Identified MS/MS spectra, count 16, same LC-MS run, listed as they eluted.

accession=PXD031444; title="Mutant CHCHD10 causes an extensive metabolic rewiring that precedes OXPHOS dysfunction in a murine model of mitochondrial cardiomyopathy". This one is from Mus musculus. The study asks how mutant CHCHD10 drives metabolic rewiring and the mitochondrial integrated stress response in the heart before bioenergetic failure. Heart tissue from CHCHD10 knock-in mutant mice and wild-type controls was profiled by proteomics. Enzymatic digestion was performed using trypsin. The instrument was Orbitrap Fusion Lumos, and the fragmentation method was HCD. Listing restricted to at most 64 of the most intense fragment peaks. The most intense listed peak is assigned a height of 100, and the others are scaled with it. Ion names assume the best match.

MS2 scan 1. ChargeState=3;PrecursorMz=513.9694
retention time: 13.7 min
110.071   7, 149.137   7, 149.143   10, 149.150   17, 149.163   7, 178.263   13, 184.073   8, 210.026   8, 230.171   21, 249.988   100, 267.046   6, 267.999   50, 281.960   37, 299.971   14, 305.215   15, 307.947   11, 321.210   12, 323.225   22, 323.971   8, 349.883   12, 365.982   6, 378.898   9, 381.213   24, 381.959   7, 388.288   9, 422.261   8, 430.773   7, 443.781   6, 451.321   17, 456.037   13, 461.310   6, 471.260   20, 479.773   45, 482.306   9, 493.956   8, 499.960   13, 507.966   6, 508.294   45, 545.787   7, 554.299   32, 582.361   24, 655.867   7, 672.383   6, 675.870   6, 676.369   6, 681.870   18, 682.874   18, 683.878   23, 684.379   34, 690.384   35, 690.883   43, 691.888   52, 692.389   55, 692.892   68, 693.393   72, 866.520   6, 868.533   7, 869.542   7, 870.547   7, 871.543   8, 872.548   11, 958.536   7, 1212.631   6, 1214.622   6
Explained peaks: 451.321 is y1; 582.361 is y2; 461.310 is b1; 422.261 is b4^2; 958.536 is b5; 479.773 is b5^2; 471.260 is b5-NH3^2; 507.966 is parent-H2O^3; 508.294 is parent-NH3^3; 305.215 is intact tag
Rank 1: [TMTpro]-RRPEDMK[TMTpro] - strong, 90%
Modifications: a TMTpro tag on the N-terminus and a TMTpro tag on K7
Protein match: Oxygen-dependent coproporphyrinogen-III oxidase, mitochondrial (Cpox, P36552)

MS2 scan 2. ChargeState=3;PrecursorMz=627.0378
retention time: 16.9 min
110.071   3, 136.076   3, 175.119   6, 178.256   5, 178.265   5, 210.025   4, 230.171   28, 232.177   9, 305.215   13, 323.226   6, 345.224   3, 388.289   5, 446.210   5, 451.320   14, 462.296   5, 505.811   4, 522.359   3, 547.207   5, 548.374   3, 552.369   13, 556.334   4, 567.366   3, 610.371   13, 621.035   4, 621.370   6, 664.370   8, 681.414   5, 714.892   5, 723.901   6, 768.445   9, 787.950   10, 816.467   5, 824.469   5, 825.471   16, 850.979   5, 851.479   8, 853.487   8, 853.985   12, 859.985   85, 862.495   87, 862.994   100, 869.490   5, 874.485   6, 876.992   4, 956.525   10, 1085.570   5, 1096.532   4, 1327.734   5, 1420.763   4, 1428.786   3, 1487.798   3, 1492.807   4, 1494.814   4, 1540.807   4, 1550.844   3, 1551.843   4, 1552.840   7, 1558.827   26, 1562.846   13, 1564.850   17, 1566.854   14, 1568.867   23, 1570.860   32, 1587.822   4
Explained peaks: 451.320 is y1; 552.369 is y2; 681.414 is y3; 768.445 is y4; 869.490 is y5; 956.525 is y6; 1085.570 is y7; 462.296 is b3^2; 505.811 is b4^2; 556.334 is b5^2; 1327.734 is b7; 664.370 is b7^2; 1428.786 is b8; 714.892 is b8^2; 851.479 is y5-H2O; 621.035 is parent-H2O^3; 621.370 is parent-NH3^3; 305.215 is intact tag
Rank 1: [TMTpro]-GK[TMTpro]ESTSETK[TMTpro] - very strong, 99%
Modifications: a TMTpro tag on the N-terminus, a TMTpro tag on K2 and a TMTpro tag on K9

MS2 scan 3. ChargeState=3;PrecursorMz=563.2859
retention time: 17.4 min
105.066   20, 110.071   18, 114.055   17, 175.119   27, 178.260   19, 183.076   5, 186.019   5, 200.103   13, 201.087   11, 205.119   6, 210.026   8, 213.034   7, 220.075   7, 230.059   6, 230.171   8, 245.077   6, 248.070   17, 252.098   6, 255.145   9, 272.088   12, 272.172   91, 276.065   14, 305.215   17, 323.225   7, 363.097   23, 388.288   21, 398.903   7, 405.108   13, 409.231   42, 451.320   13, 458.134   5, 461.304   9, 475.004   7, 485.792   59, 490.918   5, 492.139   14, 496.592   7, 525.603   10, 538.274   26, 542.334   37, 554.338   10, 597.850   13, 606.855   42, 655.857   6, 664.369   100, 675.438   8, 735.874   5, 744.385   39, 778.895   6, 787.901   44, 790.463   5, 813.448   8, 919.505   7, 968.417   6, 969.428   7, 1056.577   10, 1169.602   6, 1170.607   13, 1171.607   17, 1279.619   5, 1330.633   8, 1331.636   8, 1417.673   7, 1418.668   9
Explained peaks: 175.119 is y1; 272.172 is y2; 409.231 is y3; 205.119 is y3^2; 538.274 is y4; 485.792 is y5^2; 542.334 is y6^2; 606.855 is y7^2; 664.369 is y8^2; 744.385 is y9^2; 496.592 is y9^3; 787.901 is y10^2; 525.603 is y10^3; 114.055 is b1; 201.087 is b2; 1279.619 is b8; 255.145 is y2-NH3; 597.850 is y7-H2O^2; 655.857 is y8-NH3^2; 735.874 is y9-NH3^2; 778.895 is y10-H2O^2; 183.076 is b2-H2O; 458.134 is b4-H2O; 220.075 is int(SC[Carbamidomethyl]-CO); 230.059 is int(SC[Carbamidomethyl]-H2O); 245.077 is int(DE); 248.070 is int(SC[Carbamidomethyl]); 276.065 is int(C[Carbamidomethyl]D); 363.097 is int(SC[Carbamidomethyl]D); 405.108 is int(C[Carbamidomethyl]DE); 492.139 is int(SC[Carbamidomethyl]DE); 675.438 is int(EIK[TMTpro]); 790.463 is int(DEIK[TMTpro]); 110.071 is immonium H; 305.215 is intact tag
Rank 1: [Acetyl]-ASC[Carbamidomethyl]DEIK[TMTpro]EHPR - very strong, 99%
Modifications: acetylation on the N-terminus, carbamidomethylation on C3 and a TMTpro tag on K7
Protein match: Septin-10 (Septin10, Q8C650)

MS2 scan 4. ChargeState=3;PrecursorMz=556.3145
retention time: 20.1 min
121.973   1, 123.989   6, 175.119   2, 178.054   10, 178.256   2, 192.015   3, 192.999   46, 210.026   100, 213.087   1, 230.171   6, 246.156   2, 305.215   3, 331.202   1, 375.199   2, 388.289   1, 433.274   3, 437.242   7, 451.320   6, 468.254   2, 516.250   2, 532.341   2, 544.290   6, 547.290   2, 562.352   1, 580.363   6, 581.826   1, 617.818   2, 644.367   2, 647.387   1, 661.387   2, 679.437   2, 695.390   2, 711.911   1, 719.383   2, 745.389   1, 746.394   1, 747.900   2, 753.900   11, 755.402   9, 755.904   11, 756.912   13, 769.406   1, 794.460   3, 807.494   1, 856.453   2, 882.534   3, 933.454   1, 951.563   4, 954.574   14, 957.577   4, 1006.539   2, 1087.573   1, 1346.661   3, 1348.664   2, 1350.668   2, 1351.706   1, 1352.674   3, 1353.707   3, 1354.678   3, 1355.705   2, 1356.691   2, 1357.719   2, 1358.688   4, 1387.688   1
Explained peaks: 451.320 is y1; 580.363 is y2; 695.390 is y3; 794.460 is y4; 1006.539 is y6; 581.826 is y7^2; 331.202 is b3^2; 437.242 is b5^2; 1087.573 is b7; 544.290 is b7^2; 562.352 is y2-H2O; 644.367 is b3-NH3; 856.453 is b5-NH3; 305.215 is intact tag
Rank 1: [TMTpro]-AERPDVDEK[TMTpro] - strong, 90%
Modifications: a TMTpro tag on the N-terminus and a TMTpro tag on K9
Protein match: Cytoplasmic dynein 1 heavy chain 1 (Dync1h1, Q9JHU4)

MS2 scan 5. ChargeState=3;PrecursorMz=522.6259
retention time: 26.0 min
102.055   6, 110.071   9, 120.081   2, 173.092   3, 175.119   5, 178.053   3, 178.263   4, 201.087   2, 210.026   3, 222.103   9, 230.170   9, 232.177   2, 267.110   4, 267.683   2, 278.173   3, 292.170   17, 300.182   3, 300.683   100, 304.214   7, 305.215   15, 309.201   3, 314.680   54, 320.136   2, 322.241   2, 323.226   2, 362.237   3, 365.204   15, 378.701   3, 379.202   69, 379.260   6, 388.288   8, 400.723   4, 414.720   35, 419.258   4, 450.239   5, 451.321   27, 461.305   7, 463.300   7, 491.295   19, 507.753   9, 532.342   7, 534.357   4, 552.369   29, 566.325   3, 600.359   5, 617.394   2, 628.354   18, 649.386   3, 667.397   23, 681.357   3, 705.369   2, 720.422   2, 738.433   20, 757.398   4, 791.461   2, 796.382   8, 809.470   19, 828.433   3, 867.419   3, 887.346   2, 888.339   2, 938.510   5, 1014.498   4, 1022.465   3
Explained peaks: 451.321 is y1; 552.369 is y2; 667.397 is y3; 738.433 is y4; 809.470 is y5; 938.510 is y6; 491.295 is b1; 628.354 is b2; 314.680 is b2^2; 757.398 is b3; 379.202 is b3^2; 828.433 is b4; 414.720 is b4^2; 450.239 is b5^2; 1014.498 is b6; 507.753 is b6^2; 534.357 is y2-H2O; 267.683 is y2-H2O^2; 649.386 is y3-H2O; 720.422 is y4-H2O; 791.461 is y5-H2O; 463.300 is a1; 600.359 is a2; 173.092 is int(EA-CO); 201.087 is int(EA); 267.110 is int(HE); 102.055 is immonium E; 110.071 is immonium H; 305.215 is intact tag
Rank 1: [TMTpro]-WHEAADTK[TMTpro] - very strong, 99%
Modifications: a TMTpro tag on the N-terminus and a TMTpro tag on K8
Protein match: Dihydropyrimidinase-related protein 1 (Crmp1, P97427)

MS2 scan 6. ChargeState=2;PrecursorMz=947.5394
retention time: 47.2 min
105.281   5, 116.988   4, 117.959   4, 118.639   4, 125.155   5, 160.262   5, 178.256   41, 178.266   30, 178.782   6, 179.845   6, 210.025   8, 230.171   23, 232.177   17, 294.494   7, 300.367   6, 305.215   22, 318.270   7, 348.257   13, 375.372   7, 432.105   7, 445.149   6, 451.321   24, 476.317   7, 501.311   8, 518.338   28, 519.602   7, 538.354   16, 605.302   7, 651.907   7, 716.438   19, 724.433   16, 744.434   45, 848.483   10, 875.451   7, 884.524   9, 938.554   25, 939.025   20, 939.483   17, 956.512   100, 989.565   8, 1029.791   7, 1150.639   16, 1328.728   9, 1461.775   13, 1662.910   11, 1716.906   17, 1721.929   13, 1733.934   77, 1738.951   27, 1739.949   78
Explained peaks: 451.321 is y1; 538.354 is y2; 724.433 is y3; 1150.639 is y7; 518.338 is b2; 744.434 is b4; 956.512 is b6; 501.311 is b2-NH3; 939.483 is b6-NH3; 716.438 is a4; 939.025 is parent-NH3^2; 305.215 is intact tag
Rank 1: [TMTpro]-GRPEPDITWSK[TMTpro] - very strong, 99%
Modifications: a TMTpro tag on the N-terminus and a TMTpro tag on K11
Protein match: Titin (Ttn, A2ASS6)

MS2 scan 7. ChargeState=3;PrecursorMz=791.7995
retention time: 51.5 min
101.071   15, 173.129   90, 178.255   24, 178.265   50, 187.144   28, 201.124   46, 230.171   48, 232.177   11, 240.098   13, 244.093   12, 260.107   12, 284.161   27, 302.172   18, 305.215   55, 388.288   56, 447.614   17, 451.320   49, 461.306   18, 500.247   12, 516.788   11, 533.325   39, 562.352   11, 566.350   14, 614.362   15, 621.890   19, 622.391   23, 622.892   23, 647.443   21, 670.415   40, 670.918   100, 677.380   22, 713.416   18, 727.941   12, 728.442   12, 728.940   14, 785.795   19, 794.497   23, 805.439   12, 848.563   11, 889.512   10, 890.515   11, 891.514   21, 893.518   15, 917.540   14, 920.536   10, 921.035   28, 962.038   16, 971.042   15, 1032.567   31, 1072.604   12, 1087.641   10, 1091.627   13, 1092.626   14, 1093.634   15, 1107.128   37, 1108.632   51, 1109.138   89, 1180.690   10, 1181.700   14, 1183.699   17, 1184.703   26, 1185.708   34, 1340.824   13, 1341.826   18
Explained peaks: 451.320 is y1; 794.497 is y4; 1341.826 is y6; 921.035 is y10^2; 614.362 is y10^3; 533.325 is b2; 917.540 is b5; 1032.567 is b6; 516.788 is b6^2; 962.038 is b11^2; 562.352 is y2-H2O; 891.514 is y5-H2O; 785.795 is parent-H2O^3; 305.215 is intact tag
Rank 1: [TMTpro]-LDLRDDK[TMTpro]DTIEK[TMTpro] - strong, 90%
Modifications: a TMTpro tag on the N-terminus, a TMTpro tag on K7 and a TMTpro tag on K12

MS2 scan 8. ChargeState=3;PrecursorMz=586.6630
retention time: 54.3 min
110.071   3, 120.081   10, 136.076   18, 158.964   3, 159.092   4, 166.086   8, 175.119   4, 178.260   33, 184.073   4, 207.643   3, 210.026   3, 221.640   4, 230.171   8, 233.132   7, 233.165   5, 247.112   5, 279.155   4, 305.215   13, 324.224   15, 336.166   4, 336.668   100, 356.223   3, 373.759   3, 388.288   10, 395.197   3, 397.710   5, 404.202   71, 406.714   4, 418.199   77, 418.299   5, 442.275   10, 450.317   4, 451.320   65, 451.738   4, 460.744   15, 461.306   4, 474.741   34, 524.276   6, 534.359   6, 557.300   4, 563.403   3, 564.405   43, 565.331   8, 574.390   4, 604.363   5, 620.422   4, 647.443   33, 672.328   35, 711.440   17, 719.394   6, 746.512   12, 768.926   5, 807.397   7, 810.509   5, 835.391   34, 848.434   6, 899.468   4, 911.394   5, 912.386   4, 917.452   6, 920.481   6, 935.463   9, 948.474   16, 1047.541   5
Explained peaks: 451.320 is y1; 564.405 is y2; 711.440 is y3; 356.223 is y3^2; 810.509 is y4; 442.275 is b1; 221.640 is b1^2; 557.300 is b2; 279.155 is b2^2; 672.328 is b3; 336.668 is b3^2; 835.391 is b4; 418.199 is b4^2; 948.474 is b5; 474.741 is b5^2; 1047.541 is b6; 524.276 is b6^2; 647.443 is y3-CH4SO; 324.224 is y3-CH4SO^2; 746.512 is y4-CH4SO; 807.397 is a4; 920.481 is a5; 565.331 is parent-CH4SO^3; 247.112 is int(VM[Oxidation]); 110.071 is immonium H; 136.076 is immonium Y; 305.215 is intact tag
Rank 1: [TMTpro]-HDDYLVM[Oxidation]LK[TMTpro] - very strong, 99%
Modifications: a TMTpro tag on the N-terminus, oxidation on M7 and a TMTpro tag on K9
Protein match: RNA transcription, translation and transport factor protein (RTRAF, Q9CQE8)

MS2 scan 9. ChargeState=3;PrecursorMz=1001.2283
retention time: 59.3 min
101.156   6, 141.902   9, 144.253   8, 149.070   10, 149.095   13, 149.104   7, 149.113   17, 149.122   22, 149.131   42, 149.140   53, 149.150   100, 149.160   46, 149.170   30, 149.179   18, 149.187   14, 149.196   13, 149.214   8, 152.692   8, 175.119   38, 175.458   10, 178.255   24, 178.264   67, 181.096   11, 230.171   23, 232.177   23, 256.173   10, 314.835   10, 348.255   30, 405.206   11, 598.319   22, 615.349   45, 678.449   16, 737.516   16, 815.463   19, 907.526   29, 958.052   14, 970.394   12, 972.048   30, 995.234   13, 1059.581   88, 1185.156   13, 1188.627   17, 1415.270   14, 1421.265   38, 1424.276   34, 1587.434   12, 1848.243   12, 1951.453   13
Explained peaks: 175.119 is y1; 405.206 is y3; 615.349 is y5; 815.463 is y7; 1059.581 is y9; 1188.627 is y10; 737.516 is b1; 678.449 is b4^2; 907.526 is b8^2; 972.048 is b9^2; 598.319 is y5-NH3; 1185.156 is b13-H2O^2
Rank 1: [TMTpro]-K[TMTpro]K[TMTpro]GEAEEEEPFSLPLTER - strong, 90%
Modifications: a TMTpro tag on the N-terminus, a TMTpro tag on K1 and a TMTpro tag on K2
Protein match: Titin (Ttn, A2ASS6)

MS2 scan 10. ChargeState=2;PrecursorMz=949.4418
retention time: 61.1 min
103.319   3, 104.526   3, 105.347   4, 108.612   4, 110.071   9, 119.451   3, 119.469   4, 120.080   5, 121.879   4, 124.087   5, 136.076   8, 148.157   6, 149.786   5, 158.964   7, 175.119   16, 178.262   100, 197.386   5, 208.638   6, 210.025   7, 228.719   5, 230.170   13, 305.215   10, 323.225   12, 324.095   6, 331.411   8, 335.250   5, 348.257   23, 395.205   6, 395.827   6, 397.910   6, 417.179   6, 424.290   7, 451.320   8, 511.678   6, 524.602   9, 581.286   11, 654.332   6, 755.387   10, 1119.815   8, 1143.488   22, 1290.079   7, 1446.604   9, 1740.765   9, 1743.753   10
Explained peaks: 175.119 is y1; 395.205 is y3; 581.286 is y4; 1143.488 is y9; 1446.604 is y12; 755.387 is b4; 424.290 is a1; 417.179 is int(TEW); 120.080 is immonium F; 136.076 is immonium Y; 305.215 is intact tag
Rank 1: [TMTpro]-FTSDMSNTEWGYR - strong, 90%
Modifications: a TMTpro tag on the N-terminus
Protein match: Zinc finger ZZ-type and EF-hand domain-containing protein 1 (Zzef1, Q5SSH7)

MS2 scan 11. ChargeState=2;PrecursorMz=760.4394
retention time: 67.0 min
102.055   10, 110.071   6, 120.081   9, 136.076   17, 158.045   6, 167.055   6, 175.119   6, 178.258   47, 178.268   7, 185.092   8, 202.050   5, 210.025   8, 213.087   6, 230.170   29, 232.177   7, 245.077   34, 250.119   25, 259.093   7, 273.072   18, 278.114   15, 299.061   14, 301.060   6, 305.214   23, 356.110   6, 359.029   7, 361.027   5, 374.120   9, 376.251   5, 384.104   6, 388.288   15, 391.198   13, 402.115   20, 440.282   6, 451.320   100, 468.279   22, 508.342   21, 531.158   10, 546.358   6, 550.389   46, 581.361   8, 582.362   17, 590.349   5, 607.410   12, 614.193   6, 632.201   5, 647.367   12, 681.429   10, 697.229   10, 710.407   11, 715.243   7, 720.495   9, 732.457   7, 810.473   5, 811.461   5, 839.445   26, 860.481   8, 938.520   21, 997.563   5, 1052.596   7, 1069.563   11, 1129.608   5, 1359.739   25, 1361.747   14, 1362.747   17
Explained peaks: 451.320 is y1; 582.362 is y2; 681.429 is y3; 810.473 is y4; 1052.596 is y6; 468.279 is b1; 581.361 is b2; 710.407 is b3; 839.445 is b4; 938.520 is b5; 1069.563 is b6; 440.282 is a1; 102.055 is immonium E; 136.076 is immonium Y; 305.214 is intact tag
Rank 1: [TMTpro]-YLEEVMK[TMTpro] - very strong, 99%
Modifications: a TMTpro tag on the N-terminus and a TMTpro tag on K7
Protein match: Phosphoacetylglucosamine mutase (Pgm3, Q9CYR6)

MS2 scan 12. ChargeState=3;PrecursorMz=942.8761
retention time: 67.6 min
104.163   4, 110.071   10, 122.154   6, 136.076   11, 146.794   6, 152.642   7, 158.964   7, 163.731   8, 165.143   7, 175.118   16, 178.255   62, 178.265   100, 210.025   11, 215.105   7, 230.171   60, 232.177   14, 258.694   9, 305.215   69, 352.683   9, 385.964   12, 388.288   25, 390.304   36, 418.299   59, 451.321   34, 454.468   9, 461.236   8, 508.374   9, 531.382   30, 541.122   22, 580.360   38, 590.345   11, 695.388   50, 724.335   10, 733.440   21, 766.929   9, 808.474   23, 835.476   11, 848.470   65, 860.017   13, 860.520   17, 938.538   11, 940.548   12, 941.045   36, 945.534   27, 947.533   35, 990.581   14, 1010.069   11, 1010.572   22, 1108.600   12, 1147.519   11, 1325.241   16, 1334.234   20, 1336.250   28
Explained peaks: 451.321 is y1; 580.360 is y2; 695.388 is y3; 808.474 is y4; 945.534 is y5; 1108.600 is y6; 835.476 is y8^2; 940.548 is y10^2; 418.299 is b1; 531.382 is b2; 733.440 is b4; 848.470 is b5; 947.533 is b6; 860.017 is b10^2; 1010.069 is b12^2; 390.304 is a1; 215.105 is int(DV); 110.071 is immonium H; 136.076 is immonium Y; 305.215 is intact tag; 860.520 is b10^2 isotope; 1010.572 is b12^2 isotope
Rank 1: [TMTpro]-ILSDDVPIK[TMTpro]EYHIDEK[TMTpro] - very strong, 99%
Modifications: a TMTpro tag on the N-terminus, a TMTpro tag on K9 and a TMTpro tag on K16
Protein match: UV excision repair protein RAD23 homolog A (Rad23a, P54726)

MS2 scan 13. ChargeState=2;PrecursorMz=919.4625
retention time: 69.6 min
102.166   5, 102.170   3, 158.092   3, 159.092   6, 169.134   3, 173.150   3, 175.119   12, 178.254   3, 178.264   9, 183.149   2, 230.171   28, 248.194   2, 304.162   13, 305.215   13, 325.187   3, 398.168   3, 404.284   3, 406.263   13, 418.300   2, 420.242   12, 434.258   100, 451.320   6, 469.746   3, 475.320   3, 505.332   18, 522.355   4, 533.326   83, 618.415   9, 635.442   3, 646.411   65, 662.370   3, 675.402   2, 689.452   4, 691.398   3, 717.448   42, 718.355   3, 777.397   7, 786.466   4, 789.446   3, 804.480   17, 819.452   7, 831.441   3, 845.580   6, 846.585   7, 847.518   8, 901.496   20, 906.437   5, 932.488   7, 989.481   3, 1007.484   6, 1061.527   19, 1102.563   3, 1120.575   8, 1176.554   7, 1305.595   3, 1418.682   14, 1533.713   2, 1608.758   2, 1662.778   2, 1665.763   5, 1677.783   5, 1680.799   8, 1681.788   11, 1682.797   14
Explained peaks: 175.119 is y1; 304.162 is y2; 718.355 is y5; 831.441 is y6; 932.488 is y7; 1061.527 is y8; 1176.554 is y9; 1305.595 is y10; 1418.682 is y11; 420.242 is b1; 533.326 is b2; 662.370 is b3; 777.397 is b4; 906.437 is b5; 1007.484 is b6; 1120.575 is b7; 158.092 is y1-NH3; 989.481 is b6-H2O; 1102.563 is b7-H2O; 505.332 is a2; 159.092 is immonium W; 305.215 is intact tag
Rank 1: [TMTpro]-DLEDETLWVEER - very strong, 99%
Modifications: a TMTpro tag on the N-terminus
Protein match: Spectrin beta chain, erythrocytic (Sptb, P15508)

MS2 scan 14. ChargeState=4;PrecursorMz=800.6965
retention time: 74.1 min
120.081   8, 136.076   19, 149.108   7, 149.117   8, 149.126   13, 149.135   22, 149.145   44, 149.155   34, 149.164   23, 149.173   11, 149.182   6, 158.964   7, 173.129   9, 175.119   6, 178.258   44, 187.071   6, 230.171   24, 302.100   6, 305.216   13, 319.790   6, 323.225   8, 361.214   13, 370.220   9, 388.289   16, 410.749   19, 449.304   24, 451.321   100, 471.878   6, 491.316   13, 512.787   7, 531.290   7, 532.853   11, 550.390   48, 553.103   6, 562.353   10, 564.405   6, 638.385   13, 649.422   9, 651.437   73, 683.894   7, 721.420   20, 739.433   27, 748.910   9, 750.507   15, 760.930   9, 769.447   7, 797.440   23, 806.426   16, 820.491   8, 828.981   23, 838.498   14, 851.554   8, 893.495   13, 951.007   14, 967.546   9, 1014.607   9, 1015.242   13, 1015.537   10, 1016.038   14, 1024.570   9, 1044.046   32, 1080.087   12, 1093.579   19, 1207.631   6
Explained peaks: 451.321 is y1; 550.390 is y2; 651.437 is y3; 750.507 is y4; 851.554 is y5; 491.316 is b2; 638.385 is b3; 739.433 is b4; 838.498 is b5; 967.546 is b6; 1024.570 is b7; 828.981 is b10^2; 893.495 is b11^2; 951.007 is b12^2; 1015.537 is b13^2; 1044.046 is b14^2; 1093.579 is b15^2; 1080.087 is y14-NH3^2; 721.420 is b4-H2O; 820.491 is b5-H2O; 187.071 is int(EG); 302.100 is int(DEG); 562.353 is int(EK[TMTpro]); 806.426 is int(EK[TMTpro]ED); 120.081 is immonium F; 136.076 is immonium Y; 305.216 is intact tag; 1016.038 is b13^2 isotope
Rank 1: [TMTpro]-SVFTVEGAEK[TMTpro]EDEGVYTVTVK[TMTpro] - very strong, 99%
Modifications: a TMTpro tag on the N-terminus, a TMTpro tag on K10 and a TMTpro tag on K21
Protein match: Myosin-binding protein C, cardiac-type (Mybpc3, O70468)

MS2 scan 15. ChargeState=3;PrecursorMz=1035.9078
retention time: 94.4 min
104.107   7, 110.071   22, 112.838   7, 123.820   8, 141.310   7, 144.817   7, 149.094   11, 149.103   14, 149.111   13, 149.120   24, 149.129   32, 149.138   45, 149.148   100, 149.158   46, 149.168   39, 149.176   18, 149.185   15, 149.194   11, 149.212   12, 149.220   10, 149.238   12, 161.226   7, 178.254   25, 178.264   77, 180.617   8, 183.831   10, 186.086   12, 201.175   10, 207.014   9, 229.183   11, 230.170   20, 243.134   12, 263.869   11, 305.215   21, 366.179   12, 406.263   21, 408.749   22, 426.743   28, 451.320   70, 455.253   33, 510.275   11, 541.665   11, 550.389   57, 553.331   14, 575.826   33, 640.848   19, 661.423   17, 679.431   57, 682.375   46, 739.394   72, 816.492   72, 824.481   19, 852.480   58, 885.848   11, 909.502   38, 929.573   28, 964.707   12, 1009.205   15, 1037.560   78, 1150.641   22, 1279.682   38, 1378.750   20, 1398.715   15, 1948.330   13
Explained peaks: 451.320 is y1; 550.389 is y2; 679.431 is y3; 816.492 is y4; 408.749 is y4^2; 929.573 is y5; 406.263 is b1; 553.331 is b2; 682.375 is b3; 739.394 is b4; 852.480 is b5; 909.502 is b6; 1037.560 is b7; 1150.641 is b8; 1279.682 is b9; 1378.750 is b10; 661.423 is y3-H2O; 824.481 is a5; 186.086 is int(GQ); 243.134 is int(LE); 366.179 is int(HEV); 110.071 is immonium H; 305.215 is intact tag
Rank 1: [TMTpro]-TFEGLGQLEVLTLNDNQIHEVK[TMTpro] - very strong, 99%
Modifications: a TMTpro tag on the N-terminus and a TMTpro tag on K22

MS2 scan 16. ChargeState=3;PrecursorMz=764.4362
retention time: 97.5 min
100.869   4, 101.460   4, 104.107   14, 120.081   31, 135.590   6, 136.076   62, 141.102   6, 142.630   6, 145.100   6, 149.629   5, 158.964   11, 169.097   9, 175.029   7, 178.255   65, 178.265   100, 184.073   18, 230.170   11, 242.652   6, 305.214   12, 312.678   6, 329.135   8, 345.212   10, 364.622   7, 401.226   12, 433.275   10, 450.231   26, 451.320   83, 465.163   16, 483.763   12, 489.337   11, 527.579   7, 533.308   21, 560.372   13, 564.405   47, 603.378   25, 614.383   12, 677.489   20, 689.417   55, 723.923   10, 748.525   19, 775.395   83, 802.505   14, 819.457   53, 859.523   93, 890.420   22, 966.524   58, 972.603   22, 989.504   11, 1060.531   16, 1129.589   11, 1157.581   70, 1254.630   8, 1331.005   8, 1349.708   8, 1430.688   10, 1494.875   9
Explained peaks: 451.320 is y1; 564.405 is y2; 677.489 is y3; 748.525 is y4; 433.275 is b1; 603.378 is b3; 819.457 is b5; 966.524 is b6; 1129.589 is b7; 1430.688 is b10; 465.163 is int(YADD); 120.081 is immonium F; 136.076 is immonium Y; 305.214 is intact tag
Rank 1: [TMTpro]-QGISEFYADDIALLK[TMTpro] - very strong, 99%
Modifications: a TMTpro tag on the N-terminus and a TMTpro tag on K15
Looks chimeric with: [TMTpro]-AIAELGIYPAVDPLDSTSR (3+, m/z 764.75): 450.231 is y4; 489.337 is b2; 560.372 is b3; 689.417 is b4; 775.395 is y7; 802.505 is b5; 859.523 is b6; 890.420 is y8; 972.603 is b7; 1060.531 is y10; 1157.581 is y11